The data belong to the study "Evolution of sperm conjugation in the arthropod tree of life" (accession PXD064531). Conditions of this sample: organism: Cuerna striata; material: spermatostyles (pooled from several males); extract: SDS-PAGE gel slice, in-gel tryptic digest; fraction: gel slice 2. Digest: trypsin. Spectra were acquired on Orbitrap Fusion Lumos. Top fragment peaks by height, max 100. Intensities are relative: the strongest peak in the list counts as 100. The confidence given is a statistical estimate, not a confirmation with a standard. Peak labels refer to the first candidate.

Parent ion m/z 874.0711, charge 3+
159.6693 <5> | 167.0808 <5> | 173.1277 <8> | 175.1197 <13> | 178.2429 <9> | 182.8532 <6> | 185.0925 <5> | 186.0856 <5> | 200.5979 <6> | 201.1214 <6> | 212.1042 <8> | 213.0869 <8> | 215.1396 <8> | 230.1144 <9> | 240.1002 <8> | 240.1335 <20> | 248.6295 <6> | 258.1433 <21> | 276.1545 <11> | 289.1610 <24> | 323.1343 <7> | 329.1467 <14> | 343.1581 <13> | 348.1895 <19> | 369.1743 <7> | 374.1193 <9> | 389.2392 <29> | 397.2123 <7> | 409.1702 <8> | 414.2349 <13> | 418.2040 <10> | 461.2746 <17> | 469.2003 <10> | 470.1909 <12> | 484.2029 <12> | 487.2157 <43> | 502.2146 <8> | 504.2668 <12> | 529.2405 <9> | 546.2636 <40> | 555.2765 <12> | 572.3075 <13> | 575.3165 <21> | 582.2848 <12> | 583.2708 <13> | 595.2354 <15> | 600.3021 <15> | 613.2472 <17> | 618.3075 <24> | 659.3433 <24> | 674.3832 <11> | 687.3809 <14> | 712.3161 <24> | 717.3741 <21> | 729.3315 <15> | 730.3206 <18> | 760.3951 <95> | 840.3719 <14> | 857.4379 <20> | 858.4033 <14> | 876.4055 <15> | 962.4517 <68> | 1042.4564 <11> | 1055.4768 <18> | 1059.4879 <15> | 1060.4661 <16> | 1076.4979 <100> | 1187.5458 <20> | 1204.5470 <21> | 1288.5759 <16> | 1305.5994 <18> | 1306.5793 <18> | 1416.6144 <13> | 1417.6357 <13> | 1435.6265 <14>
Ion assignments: y1 at 175.1197; y2 at 289.1610; y3 at 418.2040; y4 at 546.2636; y5 at 659.3433; y6 at 760.3951; y8 at 962.4517; y9 at 1076.4979; y10 at 1204.5470; y11 at 1305.5994; b2 at 258.1433; b4 at 502.2146; b6 at 730.3206; y3-H2O++ at 200.5979; y4-NH3 at 529.2405; y7-NH3 at 858.4033; y9-NH3 at 1059.4879; y10-NH3 at 1187.5458; y11-NH3 at 1288.5759; y12-H2O at 1416.6144; y12-NH3 at 1417.6357; b2-H2O at 240.1335; b3-H2O at 369.1743; b3-H2O++ at 185.0925; b4-H2O at 484.2029; b5-H2O at 613.2472; b6-H2O at 712.3161; b7-H2O at 840.3719; b9-H2O at 1055.4768; int(SI-CO) at 173.1277; int(SI) at 201.1214; int(TQ-H2O) at 212.1042; int(TI) at 215.1396; int(TQ) at 230.1144; int(EDE) at 374.1193
ID: EKEDEVQQSIETQNSDTIQENR
Confidence: 99%
Mods: none | Chemical formula: C104H170N32O47 | Monoisotopic mass: 2619.1896 Da | Error: +0.7 ppm | Explained intensity: 57% | Bond coverage: 13 of 21 | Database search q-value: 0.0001 | Observed mass: 2619.191 Da